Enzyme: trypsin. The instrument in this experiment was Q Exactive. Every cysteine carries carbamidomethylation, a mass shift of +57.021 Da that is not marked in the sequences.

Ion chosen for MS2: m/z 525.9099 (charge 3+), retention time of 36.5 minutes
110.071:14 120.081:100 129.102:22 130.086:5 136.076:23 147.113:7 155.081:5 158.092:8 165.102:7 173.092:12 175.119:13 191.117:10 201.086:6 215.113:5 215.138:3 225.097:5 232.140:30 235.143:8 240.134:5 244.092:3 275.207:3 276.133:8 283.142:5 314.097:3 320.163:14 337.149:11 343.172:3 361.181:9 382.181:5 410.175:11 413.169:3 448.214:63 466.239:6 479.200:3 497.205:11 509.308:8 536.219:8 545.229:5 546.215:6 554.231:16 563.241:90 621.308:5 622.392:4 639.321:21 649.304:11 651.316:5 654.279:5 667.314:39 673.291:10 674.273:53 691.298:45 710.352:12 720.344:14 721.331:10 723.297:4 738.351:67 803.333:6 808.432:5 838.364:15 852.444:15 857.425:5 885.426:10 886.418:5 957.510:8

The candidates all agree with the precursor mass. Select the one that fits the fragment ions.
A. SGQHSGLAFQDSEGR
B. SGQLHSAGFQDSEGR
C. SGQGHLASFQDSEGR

A
Per candidate, the matched b and y ions number 13 for A, 9 for B and 10 for C.

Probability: 99%
Interpreted peaks: immonium H at 110.071 | immonium F at 120.081 | y1-NH3 at 158.092 | y1 at 175.119 | y2-NH3 at 215.113 | int(HS) at 225.097 | y2 at 232.140 | int(QD) at 244.092 | int(FQ) at 276.133 | y6-H2O++ at 337.149 | y3-H2O at 343.172 | y3 at 361.181 | a4 at 382.181 | b4 at 410.175 | y4 at 448.214 | b5-H2O at 479.200 | b5 at 497.205 | b6-H2O at 536.219 | y5-H2O at 545.229 | y5-NH3 at 546.215 | b6 at 554.231 | y5 at 563.241 | a7 at 639.321 | b7-H2O at 649.304 | b7 at 667.314 | y6-H2O at 673.291 | y6-NH3 at 674.273 | y6 at 691.298 | a8 at 710.352 | b8-H2O at 720.344 | b8-NH3 at 721.331 | b8 at 738.351 | y7 at 838.364 | a9 at 857.425 | b9 at 885.426